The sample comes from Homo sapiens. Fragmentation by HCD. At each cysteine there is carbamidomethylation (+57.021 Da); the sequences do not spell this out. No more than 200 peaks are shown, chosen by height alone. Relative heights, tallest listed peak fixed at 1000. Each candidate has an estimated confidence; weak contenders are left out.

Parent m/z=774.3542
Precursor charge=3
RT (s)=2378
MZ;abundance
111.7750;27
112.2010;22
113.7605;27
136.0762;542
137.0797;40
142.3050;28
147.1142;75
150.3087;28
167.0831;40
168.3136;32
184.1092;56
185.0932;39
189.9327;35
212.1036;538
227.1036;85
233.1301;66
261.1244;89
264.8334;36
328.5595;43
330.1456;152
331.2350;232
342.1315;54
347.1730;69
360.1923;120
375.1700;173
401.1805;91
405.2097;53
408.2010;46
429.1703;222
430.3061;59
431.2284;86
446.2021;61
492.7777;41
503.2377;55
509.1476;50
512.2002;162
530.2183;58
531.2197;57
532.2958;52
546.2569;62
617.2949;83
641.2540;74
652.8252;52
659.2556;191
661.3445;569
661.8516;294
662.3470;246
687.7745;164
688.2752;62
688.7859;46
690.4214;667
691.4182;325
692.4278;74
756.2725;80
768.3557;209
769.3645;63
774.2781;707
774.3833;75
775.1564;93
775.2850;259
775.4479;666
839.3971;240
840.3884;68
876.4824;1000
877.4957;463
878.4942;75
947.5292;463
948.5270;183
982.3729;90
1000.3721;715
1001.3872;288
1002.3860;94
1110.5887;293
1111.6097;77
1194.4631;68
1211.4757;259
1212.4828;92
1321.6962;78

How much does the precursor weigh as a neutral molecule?
By the relation M = (m/z − 1.00728) × 3, M is 2320.041 Da.

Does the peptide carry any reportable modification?
No reportable modification.

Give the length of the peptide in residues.
It contains 21 residues.

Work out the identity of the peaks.
147.1142 -> y(1), 331.2350 -> y(3), 430.3061 -> y(4), 690.4214 -> y(6), 876.4824 -> y(8), 947.5292 -> y(9), 1110.5887 -> y(10), 1321.6962 -> y(12), 661.3445 -> y(12)++, 185.0932 -> b(2), 429.1703 -> b(4), 530.2183 -> b(5), 659.2556 -> b(6), 1000.3721 -> b(9), 1211.4757 -> b(11), 652.8252 -> y(12)-NH3++, 167.0831 -> b(2)-H2O, 512.2002 -> b(5)-H2O, 641.2540 -> b(6)-H2O, 756.2725 -> b(7)-H2O, 982.3729 -> b(9)-H2O, 1194.4631 -> b(11)-NH3, 768.3557 -> p-H2O+++, 184.1092 -> internal PN-CO, 212.1036 -> internal PN, 227.1036 -> internal PE, 233.1301 -> internal PY-CO, 261.1244 -> internal PY, 342.1315 -> internal PDE, 360.1923 -> internal PYV, 375.1700 -> internal PNY, 431.2284 -> internal PYVA, 136.0762 -> Imm-Y, 137.0797 -> Imm-Y 13C, 661.8516 -> y(12)++ 13C, 662.3470 -> y(12)++ 13C2, 948.5270 -> y(9) 13C, 1212.4828 -> b(11) 13C

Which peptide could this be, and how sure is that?
SPDETEDPEPNYAGEPYVAIK (almost certain, 98%)